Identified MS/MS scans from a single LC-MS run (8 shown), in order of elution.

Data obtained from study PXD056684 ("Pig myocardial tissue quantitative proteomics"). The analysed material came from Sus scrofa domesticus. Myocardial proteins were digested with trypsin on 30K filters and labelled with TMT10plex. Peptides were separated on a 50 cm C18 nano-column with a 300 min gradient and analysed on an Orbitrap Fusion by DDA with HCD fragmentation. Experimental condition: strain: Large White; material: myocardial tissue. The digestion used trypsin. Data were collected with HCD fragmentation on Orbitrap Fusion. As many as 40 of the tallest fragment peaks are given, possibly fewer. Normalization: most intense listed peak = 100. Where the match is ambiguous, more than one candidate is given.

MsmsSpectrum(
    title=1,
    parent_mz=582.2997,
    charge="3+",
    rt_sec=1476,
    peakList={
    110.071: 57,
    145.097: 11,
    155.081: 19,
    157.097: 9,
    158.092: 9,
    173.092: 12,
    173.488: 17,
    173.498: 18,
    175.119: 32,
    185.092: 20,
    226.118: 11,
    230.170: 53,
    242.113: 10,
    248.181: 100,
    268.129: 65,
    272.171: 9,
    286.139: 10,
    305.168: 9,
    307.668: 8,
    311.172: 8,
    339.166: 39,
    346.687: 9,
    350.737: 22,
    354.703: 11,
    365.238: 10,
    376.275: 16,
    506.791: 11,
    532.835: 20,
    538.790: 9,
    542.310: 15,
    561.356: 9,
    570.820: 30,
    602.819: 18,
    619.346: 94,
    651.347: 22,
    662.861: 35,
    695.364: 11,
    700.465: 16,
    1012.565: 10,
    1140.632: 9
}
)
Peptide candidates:
  [Acetyl]-AATASPGAGGM[Oxidation]DAK[TMT6plex]PR	firm, 99%
Fragment matches: y1 (175.12), y2 (272.17), y4 (700.47), y4^2 (350.74), y8^2 (538.79), y10^2 (602.82), y11^2 (651.35), b2 (185.09), b3 (286.14), y1-NH3 (158.09), y8-CH4SO^2 (506.79), y10-CH4SO (1140.63), y10-CH4SO^2 (570.82), y11-CH4SO^2 (619.35), b3-H2O (268.13), b4-H2O (339.17), a2 (157.10), int PGA (226.12), int SPG (242.11), whole tag (230.17)

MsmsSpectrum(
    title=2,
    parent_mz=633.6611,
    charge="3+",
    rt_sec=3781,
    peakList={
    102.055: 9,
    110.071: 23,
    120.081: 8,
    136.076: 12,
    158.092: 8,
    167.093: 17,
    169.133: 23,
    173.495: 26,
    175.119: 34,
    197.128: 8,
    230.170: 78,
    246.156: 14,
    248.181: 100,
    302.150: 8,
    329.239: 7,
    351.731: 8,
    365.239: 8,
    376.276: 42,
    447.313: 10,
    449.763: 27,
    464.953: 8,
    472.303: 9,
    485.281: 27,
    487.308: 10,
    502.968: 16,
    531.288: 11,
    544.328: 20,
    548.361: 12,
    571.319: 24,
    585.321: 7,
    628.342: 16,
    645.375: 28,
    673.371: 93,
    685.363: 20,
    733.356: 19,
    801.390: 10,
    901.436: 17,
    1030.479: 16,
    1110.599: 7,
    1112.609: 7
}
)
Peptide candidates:
  [TMT6plex]-VGTGEPVETDNPVEAR	firm, 99%
Fragment matches: y1 (175.12), y2 (246.16), y5 (571.32), y6 (685.36), y8 (901.44), y9 (1030.48), b1 (329.24), b3 (487.31), b4 (544.33), b5 (673.37), y1-NH3 (158.09), a5 (645.38), immonium E (102.06), whole tag (230.17)

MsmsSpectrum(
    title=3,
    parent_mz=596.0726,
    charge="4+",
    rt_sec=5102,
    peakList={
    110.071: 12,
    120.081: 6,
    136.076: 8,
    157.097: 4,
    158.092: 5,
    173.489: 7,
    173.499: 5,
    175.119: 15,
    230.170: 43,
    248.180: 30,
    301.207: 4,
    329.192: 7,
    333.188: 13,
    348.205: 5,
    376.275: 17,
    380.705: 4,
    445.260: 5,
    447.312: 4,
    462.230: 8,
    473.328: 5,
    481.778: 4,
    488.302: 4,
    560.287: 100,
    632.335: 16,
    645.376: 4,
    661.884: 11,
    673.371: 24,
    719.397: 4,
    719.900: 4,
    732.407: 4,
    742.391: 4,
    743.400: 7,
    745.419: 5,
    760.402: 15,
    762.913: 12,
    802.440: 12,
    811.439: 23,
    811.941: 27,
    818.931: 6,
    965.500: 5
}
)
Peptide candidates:
  [TMT6plex]-AGSDISPSDK[TMT6plex]YGLAVEGTR	firm, 99%
Fragment matches: y1 (175.12), y3 (333.19), y4 (462.23), y6 (632.34), y7 (745.42), y8 (802.44), y9 (965.50), y10^2 (661.88), y11^2 (719.40), y12^2 (762.91), y13^2 (811.44), b1 (301.21), b3 (445.26), b4 (560.29), b5 (673.37), b6 (760.40), b12^2 (818.93), y1-NH3 (158.09), b6-H2O (742.39), a5 (645.38), a6 (732.41), immonium Y (136.08), whole tag (230.17), y11^2+i (719.90), y13^2+i (811.94)

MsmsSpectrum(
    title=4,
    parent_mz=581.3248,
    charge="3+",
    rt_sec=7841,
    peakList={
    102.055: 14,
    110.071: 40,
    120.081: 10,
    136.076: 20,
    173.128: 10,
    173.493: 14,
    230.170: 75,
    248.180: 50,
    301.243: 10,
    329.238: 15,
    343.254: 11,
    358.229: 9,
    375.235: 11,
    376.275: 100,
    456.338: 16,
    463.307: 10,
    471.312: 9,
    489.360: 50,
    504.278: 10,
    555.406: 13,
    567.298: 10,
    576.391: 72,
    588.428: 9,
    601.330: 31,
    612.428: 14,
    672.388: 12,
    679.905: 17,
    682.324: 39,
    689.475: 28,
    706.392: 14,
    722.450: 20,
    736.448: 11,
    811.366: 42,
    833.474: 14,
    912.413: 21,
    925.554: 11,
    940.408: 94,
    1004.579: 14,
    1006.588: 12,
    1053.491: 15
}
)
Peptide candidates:
  [TMT6plex]-SSYDEEIISLK[TMT6plex]	firm, 99%
Fragment matches: y1 (376.28), y2 (489.36), y3 (576.39), y4 (689.48), b3 (567.30), b4 (682.32), b5 (811.37), b6 (940.41), b7 (1053.49), a6 (912.41), immonium E (102.06), immonium Y (136.08), whole tag (230.17)
Another precursor seems to contribute: [TMT6plex]-ILVGPSEIGDASK[TMT6plex] (3+, m/z 582.01): b2 (456.34), y2 (463.31), b3 (555.41), b4 (612.43), y5 (706.39), b7 (925.55)

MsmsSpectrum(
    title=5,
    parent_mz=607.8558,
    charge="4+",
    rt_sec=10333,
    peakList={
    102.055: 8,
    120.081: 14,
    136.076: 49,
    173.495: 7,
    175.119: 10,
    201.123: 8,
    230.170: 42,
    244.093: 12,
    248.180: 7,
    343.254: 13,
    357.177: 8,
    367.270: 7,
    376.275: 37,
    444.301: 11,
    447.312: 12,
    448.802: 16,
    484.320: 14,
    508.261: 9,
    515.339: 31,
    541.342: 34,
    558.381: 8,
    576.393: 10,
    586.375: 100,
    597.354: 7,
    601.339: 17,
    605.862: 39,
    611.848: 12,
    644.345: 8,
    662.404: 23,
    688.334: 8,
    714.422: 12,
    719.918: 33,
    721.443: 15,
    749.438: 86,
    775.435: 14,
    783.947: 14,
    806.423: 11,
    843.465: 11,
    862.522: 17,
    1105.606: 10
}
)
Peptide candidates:
  [TMT6plex]-ITAAYLQDIENAYK[TMT6plex]K[TMT6plex]	firm, 99%
Fragment matches: y1 (376.28), y2^2 (367.27), y3^2 (448.80), y4^2 (484.32), y5^2 (541.34), y6^2 (605.86), y7^2 (662.40), y8^2 (719.92), y9^2 (783.95), b1 (343.25), b2 (444.30), b3 (515.34), b4 (586.38), b5 (749.44), b6 (862.52), b8 (1105.61), y6-NH3^2 (597.35), y9-NH3^2 (775.44), a4 (558.38), a5 (721.44), int QD (244.09), int LQD (357.18), immonium E (102.06), immonium Y (136.08), whole tag (230.17)

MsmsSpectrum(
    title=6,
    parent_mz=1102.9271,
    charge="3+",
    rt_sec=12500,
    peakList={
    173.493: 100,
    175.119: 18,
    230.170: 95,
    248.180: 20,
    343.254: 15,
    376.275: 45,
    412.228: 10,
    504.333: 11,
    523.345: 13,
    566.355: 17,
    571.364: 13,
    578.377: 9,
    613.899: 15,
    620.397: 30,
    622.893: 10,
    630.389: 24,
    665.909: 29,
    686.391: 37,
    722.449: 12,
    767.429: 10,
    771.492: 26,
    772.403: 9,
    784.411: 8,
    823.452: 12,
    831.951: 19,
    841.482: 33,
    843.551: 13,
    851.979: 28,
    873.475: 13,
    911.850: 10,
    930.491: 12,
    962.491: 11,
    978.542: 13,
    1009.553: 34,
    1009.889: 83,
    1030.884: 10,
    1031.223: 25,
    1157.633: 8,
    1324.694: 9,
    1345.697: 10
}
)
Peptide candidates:
  [TMT6plex]-K[TMT6plex]ALC[Carbamidomethyl]SLIC[Carbamidomethyl]EEM[Oxidation]NILGAEEPGIQK[TMT6plex]	good, 90%
Fragment matches: y1 (376.28), y2 (504.33), y5 (771.49), y9 (1157.63), b6^2 (566.36), b7^2 (622.89), b9^2 (767.43), b10^2 (831.95), b12^2 (962.49), whole tag (230.17)

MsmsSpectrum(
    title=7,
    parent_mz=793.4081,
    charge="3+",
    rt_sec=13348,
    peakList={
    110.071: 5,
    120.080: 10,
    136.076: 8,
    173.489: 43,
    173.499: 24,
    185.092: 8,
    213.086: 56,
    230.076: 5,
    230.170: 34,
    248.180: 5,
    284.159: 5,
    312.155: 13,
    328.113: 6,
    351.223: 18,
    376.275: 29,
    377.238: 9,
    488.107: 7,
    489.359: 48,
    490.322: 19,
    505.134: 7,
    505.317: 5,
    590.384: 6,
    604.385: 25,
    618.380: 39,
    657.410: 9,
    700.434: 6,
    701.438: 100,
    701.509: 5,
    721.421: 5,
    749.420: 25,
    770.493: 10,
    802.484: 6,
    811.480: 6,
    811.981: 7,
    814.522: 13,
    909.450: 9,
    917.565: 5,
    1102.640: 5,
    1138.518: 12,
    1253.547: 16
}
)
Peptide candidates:
  [TMT6plex]-FLQMC[Carbamidomethyl]NDDPDVLPDLK[TMT6plex]	firm, 99%
Fragment matches: y1 (376.28), y2 (489.36), y3 (604.39), y4 (701.44), y4^2 (351.22), y5 (814.52), b1 (377.24), b2 (490.32), b3 (618.38), b4 (749.42), b5 (909.45), b7 (1138.52), b8 (1253.55), a3 (590.38), a4 (721.42), int DP-CO (185.09), int DP (213.09), int ND (230.08), int PDV (312.16), int DDP (328.11), int C[Carbamidomethyl]NDD (505.13), immonium F (120.08), whole tag (230.17)

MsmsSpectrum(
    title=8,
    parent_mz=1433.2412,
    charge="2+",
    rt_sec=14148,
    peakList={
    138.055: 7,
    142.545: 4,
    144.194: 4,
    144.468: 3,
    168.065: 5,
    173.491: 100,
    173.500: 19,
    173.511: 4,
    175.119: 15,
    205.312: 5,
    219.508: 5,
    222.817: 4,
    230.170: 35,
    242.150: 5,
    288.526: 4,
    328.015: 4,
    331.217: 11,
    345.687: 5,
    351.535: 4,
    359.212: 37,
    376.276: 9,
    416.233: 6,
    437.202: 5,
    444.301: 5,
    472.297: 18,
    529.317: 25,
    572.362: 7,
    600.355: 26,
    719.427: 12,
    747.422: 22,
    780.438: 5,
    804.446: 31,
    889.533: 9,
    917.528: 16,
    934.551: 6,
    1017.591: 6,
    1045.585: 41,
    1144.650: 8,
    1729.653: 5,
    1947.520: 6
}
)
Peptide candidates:
  [TMT6plex]-ELGAFGLQVPSELGGVGLC[Carbamidomethyl]NTQYAR	good, 90%
Fragment matches: y1 (175.12), b1 (359.21), b2 (472.30), b3 (529.32), b4 (600.36), b5 (747.42), b6 (804.45), b7 (917.53), b8 (1045.59), b9 (1144.65), a1 (331.22), a2 (444.30), a4 (572.36), a5 (719.43), a7 (889.53), a8 (1017.59), int LQ (242.15), whole tag (230.17)